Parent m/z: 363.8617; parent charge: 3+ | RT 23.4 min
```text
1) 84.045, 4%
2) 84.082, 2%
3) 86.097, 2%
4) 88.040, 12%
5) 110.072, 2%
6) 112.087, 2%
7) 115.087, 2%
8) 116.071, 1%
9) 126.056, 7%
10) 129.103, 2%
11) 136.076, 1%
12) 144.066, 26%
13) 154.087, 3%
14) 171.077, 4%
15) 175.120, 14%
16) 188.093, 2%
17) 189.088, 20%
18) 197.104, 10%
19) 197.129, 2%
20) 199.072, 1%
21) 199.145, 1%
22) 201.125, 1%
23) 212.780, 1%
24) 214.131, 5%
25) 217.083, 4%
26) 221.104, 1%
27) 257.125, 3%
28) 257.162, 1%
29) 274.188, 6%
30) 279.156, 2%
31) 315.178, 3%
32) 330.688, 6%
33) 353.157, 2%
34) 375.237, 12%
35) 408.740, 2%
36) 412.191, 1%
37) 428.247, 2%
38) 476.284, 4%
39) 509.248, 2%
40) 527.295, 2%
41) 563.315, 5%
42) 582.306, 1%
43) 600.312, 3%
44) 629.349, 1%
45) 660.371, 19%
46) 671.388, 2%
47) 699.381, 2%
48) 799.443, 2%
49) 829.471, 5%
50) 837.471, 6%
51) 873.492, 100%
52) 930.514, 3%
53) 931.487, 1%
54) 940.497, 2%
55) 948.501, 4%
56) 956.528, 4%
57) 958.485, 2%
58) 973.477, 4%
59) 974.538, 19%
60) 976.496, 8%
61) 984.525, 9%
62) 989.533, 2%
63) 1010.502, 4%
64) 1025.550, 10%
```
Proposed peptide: DTGRPSTTVR
Est. probability: 99%
PTMs: none
Formula: C43H76N16O17
Error: +5.3 ppm
Bonds covered: 9 of 9
From protein: Desmoglein-1 (DSG1, Q02413)
Residues: 413-422
Measured neutral mass: 1088.563 Da
Ions assigned:
  88.040 a1
  112.087 imm(R-17)
  175.120 y1
  189.088 a2
  199.072 b2-18
  201.125 internal-TV
  214.131 internal-GR
  217.083 b2
  257.162 y2-17
  274.188 y2
  315.178 internal-TGR
  330.688 y6(2+)
  375.237 y3
  408.740 y7(2+)
  412.191 b4-18
  428.247 y8-18(2+)
  476.284 y4
  509.248 b5-18
  563.315 y5
  660.371 y6
  799.443 y7-17
  873.492 y8
  956.528 y9-18
  974.538 y9

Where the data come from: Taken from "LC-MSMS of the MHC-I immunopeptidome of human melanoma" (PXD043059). The biological source of the sample is Homo sapiens. Experimental condition: extract: MHC class I immunoprecipitated peptides. Digestion: none; peptides measured without protease treatment. The data come from orbitrap.